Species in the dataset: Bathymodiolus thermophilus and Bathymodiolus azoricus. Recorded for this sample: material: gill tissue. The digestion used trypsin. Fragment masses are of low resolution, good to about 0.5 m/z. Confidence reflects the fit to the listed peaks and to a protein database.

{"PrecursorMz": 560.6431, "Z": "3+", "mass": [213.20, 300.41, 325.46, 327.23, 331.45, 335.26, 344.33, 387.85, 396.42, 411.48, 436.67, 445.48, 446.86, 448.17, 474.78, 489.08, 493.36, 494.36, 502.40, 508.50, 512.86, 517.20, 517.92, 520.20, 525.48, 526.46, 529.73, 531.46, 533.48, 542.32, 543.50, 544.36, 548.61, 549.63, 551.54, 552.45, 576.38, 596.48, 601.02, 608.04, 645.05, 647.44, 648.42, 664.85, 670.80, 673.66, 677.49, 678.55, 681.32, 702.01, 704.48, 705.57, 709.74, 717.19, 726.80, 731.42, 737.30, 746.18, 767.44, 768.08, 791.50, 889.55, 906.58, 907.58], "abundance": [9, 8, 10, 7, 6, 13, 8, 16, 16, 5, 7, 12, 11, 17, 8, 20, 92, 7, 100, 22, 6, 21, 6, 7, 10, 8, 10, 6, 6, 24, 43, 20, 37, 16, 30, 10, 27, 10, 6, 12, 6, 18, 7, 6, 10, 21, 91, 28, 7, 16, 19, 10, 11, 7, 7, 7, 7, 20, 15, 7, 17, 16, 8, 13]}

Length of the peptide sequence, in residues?
16 residues in total.

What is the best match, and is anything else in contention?
SLHILLPDSGAQIGMK
Certainty: 0.99

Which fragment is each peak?
y3 = 335.26; b7++ or y8-NH3++ = 387.85; y8++ = 396.42; b8++ = 445.48; y4 = 448.17; b9++ = 489.08; y10++ = 502.40; b10-H2O++ = 508.50; b10++ = 517.20; y5 = 576.38; b12-H2O++ = 608.04; y6 = 647.44; y6 13C = 648.42; b13++ = 673.66; b6 = 677.49; b6 13C = 678.55; b14++ = 702.01; y7 = 704.48; y7 13C = 705.57; y14-H2O++ = 731.42; b15++ = 767.44; y8 = 791.50; b8 = 889.55; y9 = 906.58